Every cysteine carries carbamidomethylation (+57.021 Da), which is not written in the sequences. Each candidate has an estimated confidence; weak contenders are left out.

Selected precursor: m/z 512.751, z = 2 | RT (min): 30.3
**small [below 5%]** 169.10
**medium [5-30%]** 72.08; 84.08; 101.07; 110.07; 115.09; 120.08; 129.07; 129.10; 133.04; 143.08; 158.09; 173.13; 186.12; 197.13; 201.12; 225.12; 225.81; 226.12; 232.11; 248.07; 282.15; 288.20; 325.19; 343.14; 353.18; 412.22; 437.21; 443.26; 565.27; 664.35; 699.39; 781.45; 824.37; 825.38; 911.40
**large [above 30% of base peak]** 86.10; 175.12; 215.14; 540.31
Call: ISCVQFDR
Confidence: 99%
Chemical formula: C43H69N13O14S
Matched intensity: 53%
Bond coverage: 6 of 7
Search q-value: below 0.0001
From protein: Uncharacterized protein (OGH68_01515, A0ABY6I3D8)
Measured neutral mass: 1023.487 Da
Peak labels: imm. V = 72.08; imm. L/I = 86.10; imm. Q = 101.07; imm. F = 120.08; imm. C(cam) = 133.04; y1-NH3 = 158.09; a2 = 173.13; y1 = 175.12; b2 = 201.12; int SC = 248.07; b3-H2O = 343.14; y3 = 437.21; y4 = 565.27; y5 = 664.35; y6 = 824.37; y7 = 911.40

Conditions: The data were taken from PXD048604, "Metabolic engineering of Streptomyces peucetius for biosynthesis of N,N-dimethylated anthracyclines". Species: Streptomyces peucetius subsp. caesius. Biomass lysed in SDS buffer, chloroform-methanol precipitation, RapiGest, DTT/iodoacetamide, trypsin digestion, StageTip C18 desalting; nanoLC (HSS T3 C18) on Q Exactive HF, positive DDA, MaxQuant LFQ. Protease: trypsin. Peptides were fragmented with HCD and the spectra were recorded on Q Exactive HF.